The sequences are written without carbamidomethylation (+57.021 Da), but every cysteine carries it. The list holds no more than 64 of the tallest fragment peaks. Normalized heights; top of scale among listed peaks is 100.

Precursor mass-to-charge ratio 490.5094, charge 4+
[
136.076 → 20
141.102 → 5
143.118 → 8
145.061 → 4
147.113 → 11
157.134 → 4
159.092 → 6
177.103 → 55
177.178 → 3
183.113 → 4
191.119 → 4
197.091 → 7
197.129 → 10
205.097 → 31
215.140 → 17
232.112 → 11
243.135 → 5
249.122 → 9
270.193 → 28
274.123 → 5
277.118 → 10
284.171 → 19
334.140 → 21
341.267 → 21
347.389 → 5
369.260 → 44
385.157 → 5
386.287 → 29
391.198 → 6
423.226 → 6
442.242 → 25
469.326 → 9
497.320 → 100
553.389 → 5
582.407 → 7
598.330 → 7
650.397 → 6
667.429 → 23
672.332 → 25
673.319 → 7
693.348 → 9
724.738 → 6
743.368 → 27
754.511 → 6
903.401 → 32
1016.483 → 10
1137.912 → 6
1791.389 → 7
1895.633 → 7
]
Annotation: 147.113: y(1) +K, 284.171: y(2) +H, 442.242: y(4) +GT, 672.332: y(6) +TE, 743.368: y(7) +A, 903.401: y(8) +C, 1016.483: y(9) +L, 270.193: b(2) +RL, 369.260: b(3) +V, 497.320: b(4) +Q, 667.429: b(6) +LG, 650.397: b(6)-NH3, 341.267: a(3), 469.326: a(4), 177.103: internal-GF-CO, 205.097: internal-GF, 215.140: internal-EL-CO, 243.135: internal-EL, 249.122: internal-FE-CO, 274.123: internal-LC, 277.118: internal-FE, 334.140: internal-GFE
Peptide: RLVQLGFELCATEGTHK
Conf.: almost certain
Formula: C85H139N25O26S | Precursor mass error: +2.1 ppm | Explained intensity: 72% | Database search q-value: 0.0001 | Source protein: Carbamoyl phosphate synthase large chain (carB, O25577) | Taxon: Helicobacter pylori

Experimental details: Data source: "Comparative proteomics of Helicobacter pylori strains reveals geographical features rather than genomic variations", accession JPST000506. Experimental condition: organism: Helicobacter pylori. Proteins were proteolysed with trypsin.